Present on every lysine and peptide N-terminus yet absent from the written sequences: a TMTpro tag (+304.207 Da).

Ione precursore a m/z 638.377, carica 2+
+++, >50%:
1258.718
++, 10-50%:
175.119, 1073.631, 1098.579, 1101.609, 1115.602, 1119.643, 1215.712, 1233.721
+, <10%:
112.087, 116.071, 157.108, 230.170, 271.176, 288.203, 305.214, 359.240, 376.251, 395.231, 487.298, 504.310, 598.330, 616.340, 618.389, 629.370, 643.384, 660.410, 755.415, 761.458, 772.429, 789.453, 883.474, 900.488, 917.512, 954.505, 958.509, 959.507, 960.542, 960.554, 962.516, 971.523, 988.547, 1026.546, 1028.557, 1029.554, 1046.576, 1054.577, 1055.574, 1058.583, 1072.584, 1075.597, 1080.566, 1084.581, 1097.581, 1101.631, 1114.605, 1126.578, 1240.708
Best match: AQREQAIR
How sure: high
PTMs: only the fixed ones; Chemical formula: C47[13C]7H95N17[15N]2O16; Calculated monoisotopic mass: 1274.7380 Da; Cleavages seen: 7 of 7; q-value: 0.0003; Organism: Mus musculus; Precursor neutral mass: 1274.739 Da
Annotation: 112.087 is imm(R-17); 157.108 is y1-18; 175.119 is y1; 271.176 is y2-17; 288.203 is y2; 305.214 is whole tag; 359.240 is y3; 376.251 is b1; 395.231 is b4^2+; 487.298 is y4; 504.310 is b2; 598.330 is y5-18; 616.340 is y5; 629.370 is precursor-18^2+; 643.384 is b3-17; 660.410 is b3; 755.415 is y6-17; 761.458 is a4; 789.453 is b4; 883.474 is y7-17; 917.512 is b5; 960.554 is a6; 971.523 is b6-17; 988.547 is b6; 1073.631 is a7; 1101.631 is b7

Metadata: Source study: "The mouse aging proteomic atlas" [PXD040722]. The biological source of the sample is Mus musculus. Sample conditions: strain: C57BL/6J; genotype: wild type; mixed in run: ages 6, 15, 24 and 30 months. Digested with trypsin. Spectrometer: Orbitrap Fusion Lumos.